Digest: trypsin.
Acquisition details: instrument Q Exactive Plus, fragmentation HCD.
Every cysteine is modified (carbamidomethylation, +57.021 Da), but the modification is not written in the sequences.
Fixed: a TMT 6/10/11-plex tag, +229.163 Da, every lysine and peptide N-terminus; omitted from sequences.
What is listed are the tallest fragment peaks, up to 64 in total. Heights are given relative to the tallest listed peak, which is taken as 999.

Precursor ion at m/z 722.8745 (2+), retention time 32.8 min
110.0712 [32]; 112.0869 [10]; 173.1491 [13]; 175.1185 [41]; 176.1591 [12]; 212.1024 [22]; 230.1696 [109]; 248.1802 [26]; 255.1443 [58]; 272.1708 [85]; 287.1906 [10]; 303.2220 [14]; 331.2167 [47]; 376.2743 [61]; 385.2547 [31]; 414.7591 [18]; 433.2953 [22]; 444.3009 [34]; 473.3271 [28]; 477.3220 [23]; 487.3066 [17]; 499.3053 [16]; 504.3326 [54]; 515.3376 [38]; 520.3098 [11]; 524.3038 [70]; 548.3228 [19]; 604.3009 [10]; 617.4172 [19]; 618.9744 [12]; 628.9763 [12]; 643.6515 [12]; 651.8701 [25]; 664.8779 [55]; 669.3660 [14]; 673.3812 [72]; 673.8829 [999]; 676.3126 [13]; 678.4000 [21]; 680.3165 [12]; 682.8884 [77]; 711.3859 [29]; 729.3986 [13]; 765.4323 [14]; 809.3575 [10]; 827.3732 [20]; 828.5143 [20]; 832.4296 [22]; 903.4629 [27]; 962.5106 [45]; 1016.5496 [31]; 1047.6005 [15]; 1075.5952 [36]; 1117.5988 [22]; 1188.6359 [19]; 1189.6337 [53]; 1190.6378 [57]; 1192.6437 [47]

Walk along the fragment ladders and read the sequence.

Given a precursor m/z of 722.8745 and a charge of 2+, the neutral mass equals 1443.734 Da.

The y series goes from the C-terminus, and its starting value is water plus a proton (19.018):
y1 175.1185: +156.1007 = R
y2 272.1708: +97.0523 = P
y3 385.2547: +113.0839 = L/I
y ion 680.3165: +295.0618 = an unassigned stretch
Beyond the last y ion, up to the whole peptide (MH+): 764.43 = an unassigned stretch

b series, read from the N-terminus, beginning at a proton (1.007):
b1 331.2167: +330.2094 = T with the terminal +229.16
b2 444.3009: +113.0842 = L/I
b3 515.3376: +71.0367 = A
b4 678.4000: +163.0624 = Y
b5 765.4323: +87.0323 = S

Reading, N- to C-terminus: TLAYS(295.0618 Da)LPR (unresolved stretches are given as masses). Any L could be I.

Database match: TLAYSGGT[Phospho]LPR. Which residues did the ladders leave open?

295.0618: GGT[Phospho], 295.057 by calculation
The peptide's calculated mass is 1443.733 Da.

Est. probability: 0.95
Fragment assignments: 112.0869: Imm-R-NH3; 175.1185: y1+; 230.1696: tag ion; 255.1443: y2-NH3+; 272.1708: y2+; 303.2220: a1+; 331.2167: b1+; 385.2547: y3+; 444.3009: b2+; 515.3376: b3+; 669.3660: y7-H3PO4+; 673.8829: p-H3PO4++; 678.4000: b4+; 680.3165: y6+; 765.4323: b5+; 832.4296: y8-H3PO4+; 903.4629: y9-H3PO4+; 962.5106: b8-H3PO4+; 1016.5496: y10-H3PO4+; 1075.5952: b9-H3PO4+